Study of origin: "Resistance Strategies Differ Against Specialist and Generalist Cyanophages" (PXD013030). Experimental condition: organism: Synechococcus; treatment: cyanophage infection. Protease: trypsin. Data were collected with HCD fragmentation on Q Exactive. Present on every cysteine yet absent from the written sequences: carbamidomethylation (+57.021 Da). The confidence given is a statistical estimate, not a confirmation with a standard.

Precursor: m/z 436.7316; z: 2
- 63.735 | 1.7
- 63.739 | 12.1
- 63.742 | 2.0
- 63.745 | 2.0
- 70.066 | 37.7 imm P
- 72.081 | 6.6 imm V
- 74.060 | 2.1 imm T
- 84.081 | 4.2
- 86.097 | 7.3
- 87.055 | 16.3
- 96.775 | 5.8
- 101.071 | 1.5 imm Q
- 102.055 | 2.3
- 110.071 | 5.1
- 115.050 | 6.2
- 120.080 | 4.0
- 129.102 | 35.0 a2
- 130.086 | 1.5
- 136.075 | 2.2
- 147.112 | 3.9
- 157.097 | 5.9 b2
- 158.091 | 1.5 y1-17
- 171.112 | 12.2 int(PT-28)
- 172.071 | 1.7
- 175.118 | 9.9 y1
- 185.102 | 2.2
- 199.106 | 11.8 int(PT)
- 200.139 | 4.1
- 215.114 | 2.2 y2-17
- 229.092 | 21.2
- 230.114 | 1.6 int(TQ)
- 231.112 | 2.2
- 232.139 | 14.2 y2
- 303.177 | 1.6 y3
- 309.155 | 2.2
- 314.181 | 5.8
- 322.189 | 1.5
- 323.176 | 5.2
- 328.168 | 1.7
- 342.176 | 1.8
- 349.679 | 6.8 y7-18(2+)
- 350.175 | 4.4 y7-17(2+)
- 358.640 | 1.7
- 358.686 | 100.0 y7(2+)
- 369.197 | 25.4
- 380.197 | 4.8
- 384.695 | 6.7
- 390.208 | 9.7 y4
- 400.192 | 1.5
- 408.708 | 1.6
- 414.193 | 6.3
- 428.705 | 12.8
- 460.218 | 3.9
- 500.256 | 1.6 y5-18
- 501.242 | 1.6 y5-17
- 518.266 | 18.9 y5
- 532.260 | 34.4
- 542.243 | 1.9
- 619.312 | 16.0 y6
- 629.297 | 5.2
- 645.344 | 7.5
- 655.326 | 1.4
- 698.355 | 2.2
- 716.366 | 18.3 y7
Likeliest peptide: GVPTQSAGR
Probability: 99%
Elemental formula: C35H61N13O13 | Monoisotopic mass: 871.4512 Da | Precursor mass error: -2.9 ppm | Measured neutral mass: 871.449 Da | Peptide ends: one end was not made by the enzyme